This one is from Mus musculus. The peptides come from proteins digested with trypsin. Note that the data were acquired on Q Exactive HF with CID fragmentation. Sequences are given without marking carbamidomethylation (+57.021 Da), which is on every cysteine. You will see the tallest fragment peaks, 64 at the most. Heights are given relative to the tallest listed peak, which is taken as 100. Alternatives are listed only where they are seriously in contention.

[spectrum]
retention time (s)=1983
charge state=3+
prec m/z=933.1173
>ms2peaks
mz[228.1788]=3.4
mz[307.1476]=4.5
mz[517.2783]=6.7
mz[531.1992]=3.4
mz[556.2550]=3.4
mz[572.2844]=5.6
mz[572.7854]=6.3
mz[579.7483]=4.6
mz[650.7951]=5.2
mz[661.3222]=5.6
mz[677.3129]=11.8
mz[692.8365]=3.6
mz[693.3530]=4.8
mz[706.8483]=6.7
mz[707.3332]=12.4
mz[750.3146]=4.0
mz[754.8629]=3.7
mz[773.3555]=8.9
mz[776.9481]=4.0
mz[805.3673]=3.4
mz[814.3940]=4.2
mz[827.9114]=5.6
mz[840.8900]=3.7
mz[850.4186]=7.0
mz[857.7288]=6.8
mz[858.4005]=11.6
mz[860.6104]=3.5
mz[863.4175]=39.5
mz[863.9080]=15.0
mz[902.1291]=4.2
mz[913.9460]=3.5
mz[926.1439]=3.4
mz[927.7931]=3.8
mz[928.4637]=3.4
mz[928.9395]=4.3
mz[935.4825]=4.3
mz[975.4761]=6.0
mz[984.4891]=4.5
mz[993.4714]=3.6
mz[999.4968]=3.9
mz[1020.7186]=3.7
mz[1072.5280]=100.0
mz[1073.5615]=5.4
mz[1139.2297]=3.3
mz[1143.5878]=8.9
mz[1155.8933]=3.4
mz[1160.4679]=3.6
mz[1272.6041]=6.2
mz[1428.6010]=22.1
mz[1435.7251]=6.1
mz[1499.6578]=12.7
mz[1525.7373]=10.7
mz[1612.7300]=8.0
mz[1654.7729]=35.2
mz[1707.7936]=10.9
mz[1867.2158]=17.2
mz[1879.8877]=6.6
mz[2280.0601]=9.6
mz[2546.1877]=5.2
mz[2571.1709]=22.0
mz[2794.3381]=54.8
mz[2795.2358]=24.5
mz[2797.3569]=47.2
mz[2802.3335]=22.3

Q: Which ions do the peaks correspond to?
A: 307.15 (y2), 517.28 (y4), 677.31 (y5), 805.37 (y6), 975.48 (y8), 1072.53 (y9), 1143.59 (y10), 572.28 (y10++), 1272.60 (y11), 693.35 (y12++), 773.36 (y13++), 2571.17 (y22), 857.73 (y22+++), 1525.74 (b13), 1654.77 (b14), 863.42 (b15++), 1879.89 (b17), 1707.79 (b15-H2O), 556.26 (internal PGLQC), 572.79 (y10++ isotope)

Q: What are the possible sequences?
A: LLPCLHTLCSGCLEAPGLQCPICK (prob. 0.99)